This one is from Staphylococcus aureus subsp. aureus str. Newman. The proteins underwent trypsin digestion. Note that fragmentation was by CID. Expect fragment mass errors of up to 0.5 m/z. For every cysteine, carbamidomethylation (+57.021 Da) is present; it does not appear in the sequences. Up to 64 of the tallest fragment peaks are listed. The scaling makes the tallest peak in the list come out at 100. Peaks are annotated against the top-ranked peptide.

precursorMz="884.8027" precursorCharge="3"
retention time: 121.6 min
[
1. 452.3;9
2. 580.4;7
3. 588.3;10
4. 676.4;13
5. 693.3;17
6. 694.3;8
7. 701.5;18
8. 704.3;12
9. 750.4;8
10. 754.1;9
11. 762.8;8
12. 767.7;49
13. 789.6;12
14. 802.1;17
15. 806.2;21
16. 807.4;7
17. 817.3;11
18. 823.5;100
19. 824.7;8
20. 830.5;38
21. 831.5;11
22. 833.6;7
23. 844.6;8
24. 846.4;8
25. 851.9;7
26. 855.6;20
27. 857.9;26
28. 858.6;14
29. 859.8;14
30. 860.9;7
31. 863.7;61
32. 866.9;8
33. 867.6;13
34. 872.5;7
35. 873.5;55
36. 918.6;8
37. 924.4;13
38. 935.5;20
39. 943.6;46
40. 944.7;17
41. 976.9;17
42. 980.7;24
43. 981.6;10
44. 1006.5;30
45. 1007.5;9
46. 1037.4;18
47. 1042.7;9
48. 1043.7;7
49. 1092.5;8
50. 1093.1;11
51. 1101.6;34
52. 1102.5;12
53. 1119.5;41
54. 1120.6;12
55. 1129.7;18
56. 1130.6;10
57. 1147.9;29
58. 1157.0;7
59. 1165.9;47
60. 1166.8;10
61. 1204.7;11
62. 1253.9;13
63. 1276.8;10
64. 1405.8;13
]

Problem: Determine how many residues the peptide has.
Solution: Peptide length = 23 residues.

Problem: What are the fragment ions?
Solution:
588.3	y5
701.5	y6
830.5	y7
943.6	y8
1042.7	y9
1129.7	y10
1276.8	y11
1405.8	y12
767.7	y13++
924.4	y16++
980.7	y17++
1037.4	y18++
1165.9	y20++
452.3	b4
580.4	b5
693.3	b6
935.5	b8
1006.5	b9
1119.5	b10
806.2	b14++
855.6	b15++
1147.9	b20++
1253.9	b22++
676.4	b6-NH3
918.6	b8-NH3
846.4	b15-H2O++
823.5	y21+++ or y14++
1101.6	y19++ or b10-H2O
694.3	b6 M+1
831.5	y7 M+1
944.7	y8 M+1
1007.5	b9 M+1
1043.7	y9 M+1
1120.6	b10 M+1
1130.6	y10 M+1

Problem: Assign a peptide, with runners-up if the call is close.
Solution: ANHEQIIEAIKEM[+15.9949]SVLELNDLVK
Estimated probability: 0.99
Alternative assignments: -

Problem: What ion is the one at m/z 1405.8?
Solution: m/z 1405.8 is labelled y12, which refers to the last 12 residues (EMSVLELNDLVK), charge 1+.

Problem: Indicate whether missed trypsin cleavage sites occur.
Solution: Missed cleavages: 1; C-terminal to K11.